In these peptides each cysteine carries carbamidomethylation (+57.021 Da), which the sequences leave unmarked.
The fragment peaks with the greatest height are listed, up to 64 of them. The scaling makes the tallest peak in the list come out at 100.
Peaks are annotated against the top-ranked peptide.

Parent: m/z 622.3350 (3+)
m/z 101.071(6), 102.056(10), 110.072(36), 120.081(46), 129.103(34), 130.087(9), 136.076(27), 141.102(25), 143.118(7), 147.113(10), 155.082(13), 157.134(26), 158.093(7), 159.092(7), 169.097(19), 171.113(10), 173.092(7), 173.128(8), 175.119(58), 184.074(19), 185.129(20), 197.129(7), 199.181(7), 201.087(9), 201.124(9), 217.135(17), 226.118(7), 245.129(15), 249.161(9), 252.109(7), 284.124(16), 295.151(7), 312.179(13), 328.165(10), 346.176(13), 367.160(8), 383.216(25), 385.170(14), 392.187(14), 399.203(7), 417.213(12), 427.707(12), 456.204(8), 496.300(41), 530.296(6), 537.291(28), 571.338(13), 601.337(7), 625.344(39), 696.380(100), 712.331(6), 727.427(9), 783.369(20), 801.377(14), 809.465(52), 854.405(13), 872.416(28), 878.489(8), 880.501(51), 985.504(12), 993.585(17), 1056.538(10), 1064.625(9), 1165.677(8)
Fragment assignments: [(102.056, "imm. E"), (110.072, "imm. H"), (120.081, "imm. F"), (141.102, "a2"), (155.082, "int PG"), (157.134, "int AL-CO"), (158.093, "y1-NH3"), (169.097, "b2"), (173.092, "int TA"), (175.119, "y1"), (185.129, "int AL"), (201.087, "int AE"), (217.135, "int PF-CO"), (226.118, "b3"), (245.129, "int PF"), (284.124, "int PGE"), (295.151, "y2-NH3"), (312.179, "y2"), (328.165, "int TPF-H2O"), (346.176, "int TPF"), (383.216, "y3"), (385.170, "int PGET"), (417.213, "int PFTA"), (456.204, "b5"), (496.300, "y4"), (530.296, "int PFTAL"), (601.337, "int PFTALA"), (625.344, "y5"), (696.380, "y6"), (783.369, "b8-H2O"), (801.377, "b8"), (809.465, "y7"), (854.405, "b9-H2O"), (872.416, "b9"), (880.501, "y8"), (985.504, "b10"), (993.585, "y9"), (1056.538, "b11"), (1064.625, "y10"), (1165.677, "y11")]
First choice: APGETPFTALAIAELAHR
Est. probability: 99%
Formula: C84H133N23O25
Share of listed intensity explained: 75%
Backbone bonds with an ion: 14 of 17
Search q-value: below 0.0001
Protein: Succinate-semialdehyde dehydrogenase (NCU00936, V5IQD0)
Location: 224-241
Organism: Neurospora crassa
Measured neutral mass: 1863.983 Da
Residues the ladder does not order: A1-P2, E4-T5, P6-F7

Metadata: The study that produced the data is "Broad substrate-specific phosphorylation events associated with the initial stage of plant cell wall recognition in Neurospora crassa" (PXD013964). The biological material was derived from Neurospora crassa. Conditions of this sample: strain: FGSC 2489; genotype: wild type; medium: Vogel's salts, pre-grown on 2% sucrose; treatment: D-galacturonic acid + L-rhamnose; dose: 1 mM each; time: 2 minute. Protease: trypsin. Tandem mass spectra were obtained on Q Exactive.